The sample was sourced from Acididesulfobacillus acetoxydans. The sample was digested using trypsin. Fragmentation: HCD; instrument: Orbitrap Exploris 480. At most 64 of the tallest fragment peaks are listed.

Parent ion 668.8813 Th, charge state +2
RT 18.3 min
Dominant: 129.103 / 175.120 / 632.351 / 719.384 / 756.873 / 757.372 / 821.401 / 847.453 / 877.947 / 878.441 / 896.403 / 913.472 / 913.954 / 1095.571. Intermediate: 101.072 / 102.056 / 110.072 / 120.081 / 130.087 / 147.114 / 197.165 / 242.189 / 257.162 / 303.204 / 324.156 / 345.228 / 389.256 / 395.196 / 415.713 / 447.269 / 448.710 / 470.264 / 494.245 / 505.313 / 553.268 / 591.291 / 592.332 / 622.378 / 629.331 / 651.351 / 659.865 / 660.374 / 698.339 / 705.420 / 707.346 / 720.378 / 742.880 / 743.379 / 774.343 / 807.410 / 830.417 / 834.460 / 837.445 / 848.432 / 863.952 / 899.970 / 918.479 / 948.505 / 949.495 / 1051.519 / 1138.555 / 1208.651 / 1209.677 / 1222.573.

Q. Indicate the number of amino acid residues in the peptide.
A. It contains 12 residues.

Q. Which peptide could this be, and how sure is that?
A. KLFNEISTTGVK, confident, 99%

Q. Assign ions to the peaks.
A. imm E 102.056 | imm F 120.081 | y1-H2O 129.103 | y1-NH3 130.087 | y1 147.114 | b2 242.189 | y3 303.204 | b3 389.256 | y6 592.332 | b5 632.351 | precursor-H2O^2 659.865 | precursor-NH3^2 660.374 | y7 705.420 | y8 834.460 | y9 948.505 | y10 1095.571 | y11 1208.651
Likely co-fragmented peptide: NGRTETDGRPELSVEIAQSGQSGRK (4+, m/z 668.84): y4 447.269 | y7 719.384 | b7 774.343 | y9 918.479